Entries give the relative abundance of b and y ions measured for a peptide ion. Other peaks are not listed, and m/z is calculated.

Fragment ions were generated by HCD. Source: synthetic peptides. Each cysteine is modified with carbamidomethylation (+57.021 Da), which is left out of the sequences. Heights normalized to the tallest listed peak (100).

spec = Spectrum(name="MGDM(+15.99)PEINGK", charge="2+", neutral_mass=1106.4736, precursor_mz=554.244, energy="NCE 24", mz_array=[147.113,189.069,204.134,304.096,318.177,329.182,402.700,431.261,451.132,460.213,488.724,560.304,657.357,677.227,790.311,804.392,904.354,919.419,976.440], intensity_array=[7.7,8.0,6.4,24.4,20.2,3.9,10.5,4.7,50.6,15.6,15.1,3.9,100.0,6.1,8.5,12.9,4.5,8.7,33.8], label=["y1","b2","y2","b3","y3","y6++","y7++","y4","b4","y8++","y9++","y5","y6","b6","b7","y7","b8","y8","y9"])

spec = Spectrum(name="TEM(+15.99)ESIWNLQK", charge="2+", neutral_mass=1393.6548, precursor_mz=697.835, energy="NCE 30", mz_array=[147.113,231.098,275.171,378.133,388.255,502.298,507.176,582.790,594.208,647.311,688.378,707.292,801.462,888.494,893.371,1007.414,1017.536,1120.498,1164.572], intensity_array=[20.6,51.0,26.3,23.9,24.3,47.6,13.6,26.8,7.7,1.8,100.0,4.3,38.4,76.1,1.4,1.8,62.8,3.2,42.6], label=["y1","b2","y2","b3","y3","y4","b4","y9++","b5","y10++","y5","b6","y6","y7","b7","b8","y8","b9","y9"])

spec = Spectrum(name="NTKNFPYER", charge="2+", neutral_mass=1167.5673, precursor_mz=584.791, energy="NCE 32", mz_array=[175.119,216.098,304.162,344.193,458.236,467.225,477.246,527.769,564.278,605.304,711.346,825.389,953.484,994.463,1054.532], intensity_array=[25.5,9.9,2.2,4.8,8.0,3.9,21.5,10.9,63.8,4.9,49.7,100.0,28.1,1.2,1.9], label=["y1","b2","y2","b3","b4","y3","y7++","y8++","y4","b5","y5","y6","y7","b8","y8"])

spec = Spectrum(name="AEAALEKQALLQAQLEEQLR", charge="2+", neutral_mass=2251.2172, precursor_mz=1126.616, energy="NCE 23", mz_array=[175.119,545.304,585.288,674.347,713.383,787.431,834.476,841.441,898.997,912.479,915.489,955.539,986.527,1025.563,1026.576,1114.585,1138.647,1227.669,1266.705,1340.753,1411.790,1539.849], intensity_array=[12.9,42.8,17.0,15.3,22.4,23.0,45.3,51.1,20.9,40.1,24.2,25.3,75.0,50.0,54.0,100.0,61.9,68.5,49.2,40.9,42.1,43.8], label=["y1","y4","b6","y5","b7","y6","y14++","b8","y15++","b9","y7","y16++","y8","b10","y18++","y9","b11","y10","b12","y11","y12","y13"])

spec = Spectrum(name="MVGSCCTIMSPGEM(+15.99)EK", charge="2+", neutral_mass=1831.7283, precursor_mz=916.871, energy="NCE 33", mz_array=[147.113,231.116,276.155,288.138,375.170,423.191,535.200,552.233,609.255,706.308,793.340,796.279,909.363,924.380,1037.464,1138.512,1298.542,1458.573,1602.627], intensity_array=[5.9,25.6,3.6,12.2,9.6,14.2,5.8,7.2,7.7,100.0,66.7,2.3,4.6,47.7,17.7,17.0,12.5,5.8,7.6], label=["y1","b2","y2","b3","b4","y3","b5","y4","y5","y6","y7","b7","b8","y8","y9","y10","y11","y12","y14"])

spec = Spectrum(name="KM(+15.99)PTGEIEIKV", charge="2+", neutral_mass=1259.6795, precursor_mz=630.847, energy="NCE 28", mz_array=[118.086,246.181,276.138,359.265,387.197,451.718,474.238,488.308,493.282,508.260,531.260,566.800,572.308,601.392,660.302,773.386,787.456,888.504,902.429,985.556,1015.513,1132.592,1143.608], intensity_array=[12.0,55.6,61.9,25.2,1.5,8.6,1.9,5.8,6.0,2.5,0.6,23.7,6.7,5.1,7.4,8.5,4.3,2.8,37.8,100.0,47.0,12.0,0.9], label=["y1","y2","b2","y3","b7++","b8++","b4","y4","y9++","b9++","b5","y10++","b10++","y5","b6","b7","y7","y8","b8","y9","b9","y10","b10"])

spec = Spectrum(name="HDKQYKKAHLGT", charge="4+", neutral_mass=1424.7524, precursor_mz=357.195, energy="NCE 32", mz_array=[120.066,177.087,253.093,255.127,379.537,381.188,417.232,500.272,509.247,568.802,672.310], intensity_array=[99.3,10.2,100.0,22.5,69.3,26.9,16.7,21.1,17.7,32.1,11.1], label=["y1","y2","b2","b4++","b9+++","b3","b10+++","b8++","b4","b9++","b5"])